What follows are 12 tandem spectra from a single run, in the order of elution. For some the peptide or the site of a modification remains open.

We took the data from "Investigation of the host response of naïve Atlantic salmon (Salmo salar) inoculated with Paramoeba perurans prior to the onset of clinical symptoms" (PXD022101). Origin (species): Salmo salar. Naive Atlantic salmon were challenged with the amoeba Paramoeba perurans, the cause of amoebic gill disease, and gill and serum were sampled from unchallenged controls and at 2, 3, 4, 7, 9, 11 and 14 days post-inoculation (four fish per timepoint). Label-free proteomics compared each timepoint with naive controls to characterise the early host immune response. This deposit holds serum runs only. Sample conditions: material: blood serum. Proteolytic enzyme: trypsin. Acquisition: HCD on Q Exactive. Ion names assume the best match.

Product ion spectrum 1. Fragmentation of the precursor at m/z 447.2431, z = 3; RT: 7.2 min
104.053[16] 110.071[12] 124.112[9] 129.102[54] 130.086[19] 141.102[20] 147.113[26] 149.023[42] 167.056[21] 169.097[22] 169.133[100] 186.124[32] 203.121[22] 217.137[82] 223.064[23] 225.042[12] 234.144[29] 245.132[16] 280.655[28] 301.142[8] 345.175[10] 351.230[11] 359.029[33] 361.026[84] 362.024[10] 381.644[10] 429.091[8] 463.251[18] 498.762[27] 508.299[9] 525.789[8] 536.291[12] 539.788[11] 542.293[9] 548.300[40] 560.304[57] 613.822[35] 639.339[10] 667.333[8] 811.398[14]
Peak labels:
- y1 +K, 147.113
- y2 +S, 234.144
- y4 +TQ, 463.251
- y5 +P, 560.304
- y5(2+), 280.655
- y7 +NH, 811.398
- y8(2+) +K[Carbamidomethyl], 498.762
- y9(2+) +V, 548.300
- y10(2+) +M, 613.822
- b2 +IM, 245.132
- y1-H2O, 129.102
- y1-NH3, 130.086
- y3-NH3, 345.175
- y5-H2O, 542.293
- y9-NH3(2+), 539.788
- a2, 217.137
- int VK[Carbamidomethyl]NH, 536.291
- immonium M, 104.053
- immonium H, 110.071
Peptide: IMVK[Carbamidomethyl]NHPTQSK - 0.70

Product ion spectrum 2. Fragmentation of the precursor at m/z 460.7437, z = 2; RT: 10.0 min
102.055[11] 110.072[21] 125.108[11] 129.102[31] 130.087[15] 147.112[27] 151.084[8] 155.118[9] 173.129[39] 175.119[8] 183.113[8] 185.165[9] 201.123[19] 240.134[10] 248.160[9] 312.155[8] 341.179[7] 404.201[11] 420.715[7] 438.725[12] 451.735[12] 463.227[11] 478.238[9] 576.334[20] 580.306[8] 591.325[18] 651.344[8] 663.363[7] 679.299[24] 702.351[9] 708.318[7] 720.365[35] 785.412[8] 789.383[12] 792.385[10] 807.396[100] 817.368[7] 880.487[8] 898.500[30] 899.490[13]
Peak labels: none made
Peptide: unassigned

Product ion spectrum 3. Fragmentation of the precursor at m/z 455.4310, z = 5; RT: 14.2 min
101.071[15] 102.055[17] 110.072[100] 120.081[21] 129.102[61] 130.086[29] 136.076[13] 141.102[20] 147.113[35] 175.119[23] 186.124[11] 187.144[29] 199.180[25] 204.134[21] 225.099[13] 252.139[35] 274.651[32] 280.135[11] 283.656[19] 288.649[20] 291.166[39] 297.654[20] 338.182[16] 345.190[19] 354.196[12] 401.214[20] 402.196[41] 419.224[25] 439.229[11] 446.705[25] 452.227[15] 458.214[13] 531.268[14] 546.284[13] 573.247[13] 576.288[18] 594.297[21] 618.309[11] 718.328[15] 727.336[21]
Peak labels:
- y1 +K, 147.113
- y2 +G, 204.134
- y3 +S, 291.166
- y4 +Q, 419.224
- y14(2+), 727.336
- b5, 594.297
- b5(2+), 297.654
- b6(2+) +L, 354.196
- y1-H2O, 129.102
- y1-NH3, 130.086
- y2-H2O, 186.124
- y4-H2O, 401.214
- y4-NH3, 402.196
- y14-H2O(2+), 718.328
- b4-H2O, 439.229
- b5-H2O, 576.288
- b5-H2O(2+), 288.649
- b6-H2O(2+), 345.190
- a1, 102.055
- int HS, 225.099
- immonium Q, 101.071
- immonium H, 110.072
Peptide: EK[Carbamidomethyl]AAHLLGGETDHSHTLQSGK - 0.25 or [Carbamidomethyl]-EKAAHLLGGETDHSHTLQSGK - 0.10
Same sequence; the site is what is uncertain.

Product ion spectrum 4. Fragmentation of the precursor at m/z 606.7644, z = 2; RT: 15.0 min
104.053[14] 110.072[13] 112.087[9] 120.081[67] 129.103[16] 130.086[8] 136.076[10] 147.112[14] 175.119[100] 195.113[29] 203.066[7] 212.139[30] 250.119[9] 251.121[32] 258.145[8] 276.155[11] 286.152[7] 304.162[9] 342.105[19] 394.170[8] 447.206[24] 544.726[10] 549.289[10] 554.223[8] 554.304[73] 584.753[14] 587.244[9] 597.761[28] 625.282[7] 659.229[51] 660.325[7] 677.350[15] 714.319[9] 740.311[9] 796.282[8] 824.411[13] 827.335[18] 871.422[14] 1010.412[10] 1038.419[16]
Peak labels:
- y1 +R, 175.119
- y2 +E, 304.162
- y4 +HI, 554.304
- y7 +TTD, 871.422
- b3 +FGD[Cation:Na], 342.105
- b6 +TTD, 659.229
- b7 +H, 796.282
- b9 +IE, 1038.419
- y2-H2O, 286.152
- a9, 1010.412
- parent-H2O(2+), 597.761
- immonium H, 110.072
- immonium R-NH3, 112.087
- immonium F, 120.081
Peptide: FGDTTDHIER with a sodium ion in place of a proton (+21.982 Da); the site is not settled - 0.90

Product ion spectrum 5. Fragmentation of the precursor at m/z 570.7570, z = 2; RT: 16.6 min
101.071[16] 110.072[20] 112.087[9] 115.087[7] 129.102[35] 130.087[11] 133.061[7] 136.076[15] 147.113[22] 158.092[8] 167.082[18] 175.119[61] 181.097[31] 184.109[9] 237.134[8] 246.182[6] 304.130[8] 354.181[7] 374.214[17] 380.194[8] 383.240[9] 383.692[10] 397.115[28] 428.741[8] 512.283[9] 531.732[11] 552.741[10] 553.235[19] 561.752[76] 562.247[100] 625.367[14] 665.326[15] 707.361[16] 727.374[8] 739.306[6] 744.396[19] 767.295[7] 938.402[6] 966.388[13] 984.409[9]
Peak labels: none made
Peptide: unassigned

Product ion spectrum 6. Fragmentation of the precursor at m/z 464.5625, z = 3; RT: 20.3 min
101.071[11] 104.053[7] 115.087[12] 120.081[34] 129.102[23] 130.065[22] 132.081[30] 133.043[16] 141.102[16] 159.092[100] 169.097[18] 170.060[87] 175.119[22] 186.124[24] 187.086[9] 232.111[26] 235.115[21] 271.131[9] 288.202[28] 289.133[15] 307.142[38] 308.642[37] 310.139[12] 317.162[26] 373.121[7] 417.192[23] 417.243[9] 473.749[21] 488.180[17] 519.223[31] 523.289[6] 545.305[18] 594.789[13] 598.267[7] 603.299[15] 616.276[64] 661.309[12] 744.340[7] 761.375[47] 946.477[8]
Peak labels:
- y1 +R, 175.119
- y2 +L, 288.202
- y3 +E, 417.243
- y4 +Q, 545.305
- y6 +SE, 761.375
- y7 +K[Carbamidomethyl], 946.477
- y7(2+), 473.749
- y8(2+) +V, 523.289
- y9(2+) +C[Carbamidomethyl], 603.299
- y6-NH3, 744.340
- y9-NH3(2+), 594.789
- immonium Q, 101.071
- immonium C(cam), 133.043
- immonium W, 159.092
Peptide: WC[Carbamidomethyl]VK[Carbamidomethyl]SEQELR - 0.75

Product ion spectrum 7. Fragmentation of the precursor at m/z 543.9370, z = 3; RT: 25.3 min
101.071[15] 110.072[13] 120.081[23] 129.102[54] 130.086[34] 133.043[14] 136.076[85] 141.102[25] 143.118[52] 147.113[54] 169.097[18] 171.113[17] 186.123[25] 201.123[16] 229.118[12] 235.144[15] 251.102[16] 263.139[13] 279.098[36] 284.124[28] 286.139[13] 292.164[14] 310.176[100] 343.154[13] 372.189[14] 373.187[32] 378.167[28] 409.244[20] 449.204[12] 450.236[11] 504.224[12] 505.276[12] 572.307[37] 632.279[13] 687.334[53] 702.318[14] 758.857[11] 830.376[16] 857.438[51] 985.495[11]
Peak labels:
- y1 +K, 147.113
- y2 +Y, 310.176
- y3 +V, 409.244
- y4 +Y, 572.307
- y5 +D, 687.334
- y7 +GL, 857.438
- y9 +GA, 985.495
- y13(2+), 758.857
- b2 +ID, 229.118
- b6, 702.318
- b8 +AG, 830.376
- y1-H2O, 129.102
- y1-NH3, 130.086
- y2-H2O, 292.164
- b6-NH3(2+), 343.154
- a2, 201.123
- int GL-CO, 143.118
- int GL, 171.113
- int YV-CO, 235.144
- int DY-CO, 251.102
- int YV, 263.139
- int DY, 279.098
- int GLD, 286.139
- int DK[Carbamidomethyl]A, 372.189
- int DYV, 378.167
- int GLDY, 449.204
- immonium C(cam), 133.043
- immonium Y, 136.076
Peptide: IDK[Carbamidomethyl]AC[Carbamidomethyl]GAGLDYVYK - 0.65 or [Carbamidomethyl]-IDKAC[Carbamidomethyl]GAGLDYVYK - 0.05
Same sequence; the site is what is uncertain.

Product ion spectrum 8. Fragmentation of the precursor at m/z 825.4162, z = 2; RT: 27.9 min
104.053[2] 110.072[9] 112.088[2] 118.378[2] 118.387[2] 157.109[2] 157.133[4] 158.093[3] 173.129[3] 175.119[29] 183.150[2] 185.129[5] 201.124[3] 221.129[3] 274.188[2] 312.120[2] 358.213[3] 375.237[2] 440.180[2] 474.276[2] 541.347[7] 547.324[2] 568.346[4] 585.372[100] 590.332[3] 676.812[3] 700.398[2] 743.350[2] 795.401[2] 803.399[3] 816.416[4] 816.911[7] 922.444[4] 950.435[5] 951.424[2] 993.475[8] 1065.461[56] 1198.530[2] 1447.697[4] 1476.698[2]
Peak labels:
- y1 +R, 175.119
- y2 +V, 274.188
- y3 +T, 375.237
- y5 +PI, 585.372
- y6 +D, 700.398
- y11(2+), 676.812
- b2 +AI, 185.129
- b8, 950.435
- b9 +D, 1065.461
- y1-H2O, 157.109
- y1-NH3, 158.093
- y3-NH3, 358.213
- y5-NH3, 568.346
- y10-NH3, 1198.530
- y12-H2O, 1447.697
- a2, 157.133
- a8, 922.444
- parent-H2O(2+), 816.416
- parent-NH3(2+), 816.911
- int TV-CO, 173.129
- int TV, 201.124
- immonium H, 110.072
- immonium R-NH3, 112.088
Peptide: AILHNYSEDPITVR, carrying a sodium ion in place of a proton (+21.982 Da) at an undetermined site - 0.90

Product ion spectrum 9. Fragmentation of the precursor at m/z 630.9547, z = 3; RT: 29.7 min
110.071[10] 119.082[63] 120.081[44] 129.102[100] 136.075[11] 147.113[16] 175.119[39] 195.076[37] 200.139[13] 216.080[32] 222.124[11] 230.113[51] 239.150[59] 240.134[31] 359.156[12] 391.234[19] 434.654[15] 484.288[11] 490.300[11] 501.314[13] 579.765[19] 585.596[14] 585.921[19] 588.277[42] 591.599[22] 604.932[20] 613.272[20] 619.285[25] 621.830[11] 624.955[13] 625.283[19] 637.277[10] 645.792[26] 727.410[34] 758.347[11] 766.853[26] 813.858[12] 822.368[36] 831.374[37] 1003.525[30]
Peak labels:
- y1 +R, 175.119
- y4 +NVL, 501.314
- y6 +PE, 727.410
- y11(2+), 645.792
- y13(2+) +LE, 766.853
- y14(2+) +E, 831.374
- b2 +TQ, 230.113
- b3 +E, 359.156
- y4-NH3, 484.288
- y11-NH3(2+), 637.277
- y13-NH3(2+), 758.347
- y14-H2O(2+), 822.368
- parent-H2O(3+), 624.955
- parent-NH3(3+), 625.283
Peptide: TQELEDNAPQPENVLR with a calcium ion in place of two protons (+37.947 Da) (unlocalised) - 0.40

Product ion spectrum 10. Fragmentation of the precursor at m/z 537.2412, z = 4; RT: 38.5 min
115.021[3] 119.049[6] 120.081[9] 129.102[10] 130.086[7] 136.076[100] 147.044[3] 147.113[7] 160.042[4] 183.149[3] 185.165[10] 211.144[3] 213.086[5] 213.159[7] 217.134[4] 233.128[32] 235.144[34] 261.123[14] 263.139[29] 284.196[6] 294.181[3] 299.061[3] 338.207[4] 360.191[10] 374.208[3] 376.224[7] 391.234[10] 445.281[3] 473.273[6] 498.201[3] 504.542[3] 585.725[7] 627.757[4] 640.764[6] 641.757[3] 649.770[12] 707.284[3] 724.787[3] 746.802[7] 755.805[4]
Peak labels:
- y1 +K, 147.113
- y2 +F, 294.181
- y3 +P, 391.234
- y11(2+), 649.770
- y12(2+) +D, 707.284
- y13(2+) +P, 755.805
- b2 +YV, 263.139
- b3 +I, 376.224
- b4 +P, 473.273
- y1-H2O, 129.102
- y1-NH3, 130.086
- y3-NH3, 374.208
- y11-H2O(2+), 640.764
- y13-H2O(2+), 746.802
- a2, 235.144
- a4, 445.281
- int IP-CO, 183.149
- int VI-CO, 185.165
- int IP, 211.144
- int PD, 213.086
- int VI, 213.159
- int PY-CO, 233.128
- int PY, 261.123
- immonium F, 120.081
- immonium Y, 136.076
Peptide: YVIPYPDGPTDQQNEPFK and a calcium ion in place of two protons (+37.947 Da), position not fixed by the fragments - 0.90

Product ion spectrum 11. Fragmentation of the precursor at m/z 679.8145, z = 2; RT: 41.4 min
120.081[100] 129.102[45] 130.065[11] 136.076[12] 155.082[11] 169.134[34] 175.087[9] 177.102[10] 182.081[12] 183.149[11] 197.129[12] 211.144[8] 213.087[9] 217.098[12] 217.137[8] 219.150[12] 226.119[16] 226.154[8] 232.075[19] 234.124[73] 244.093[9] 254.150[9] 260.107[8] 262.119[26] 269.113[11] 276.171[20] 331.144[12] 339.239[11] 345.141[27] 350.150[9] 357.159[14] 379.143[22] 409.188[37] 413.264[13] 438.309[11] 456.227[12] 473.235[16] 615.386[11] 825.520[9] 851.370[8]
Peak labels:
- y4, 345.141
- y5 +K, 473.235
- y8 +C[Carbamidomethyl]AF, 851.370
- b2 +NF, 262.119
- b3 +F, 409.188
- a2, 234.124
- int VC[Carbamidomethyl]A, 331.144
- int C[Carbamidomethyl]AF, 379.143
- immonium F, 120.081
Peptide: NFFVC[Carbamidomethyl]AFKPDGG - 0.80

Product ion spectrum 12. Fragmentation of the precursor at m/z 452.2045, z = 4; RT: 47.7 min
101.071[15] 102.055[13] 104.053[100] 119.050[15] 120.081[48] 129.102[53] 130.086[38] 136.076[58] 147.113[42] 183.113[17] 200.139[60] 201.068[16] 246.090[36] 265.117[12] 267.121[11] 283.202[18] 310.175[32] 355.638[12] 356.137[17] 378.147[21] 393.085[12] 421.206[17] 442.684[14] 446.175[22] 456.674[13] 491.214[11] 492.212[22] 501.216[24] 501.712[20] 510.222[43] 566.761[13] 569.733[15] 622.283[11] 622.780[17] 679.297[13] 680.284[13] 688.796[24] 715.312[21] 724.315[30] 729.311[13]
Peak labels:
- y1 +K, 147.113
- y2 +Y, 310.175
- y8(2+), 510.222
- y9(2+) +I, 566.761
- y11(2+) +DE, 688.796
- y12(2+) +A, 724.315
- b2 +MN, 246.090
- y1-H2O, 129.102
- y1-NH3, 130.086
- y3-H2O, 421.206
- y8-H2O(2+), 501.216
- y8-NH3(2+), 501.712
- y10-H2O(2+), 622.283
- y11-NH3(2+), 680.284
- y12-H2O(2+), 715.312
- immonium Q, 101.071
- immonium E, 102.055
- immonium M, 104.053
- immonium Y, 136.076
- y10-H2O(2+) 13C, 622.780
Peptide: MNLADEISVVQEEYK, carrying a calcium ion in place of two protons (+37.947 Da) at an undetermined site - 0.90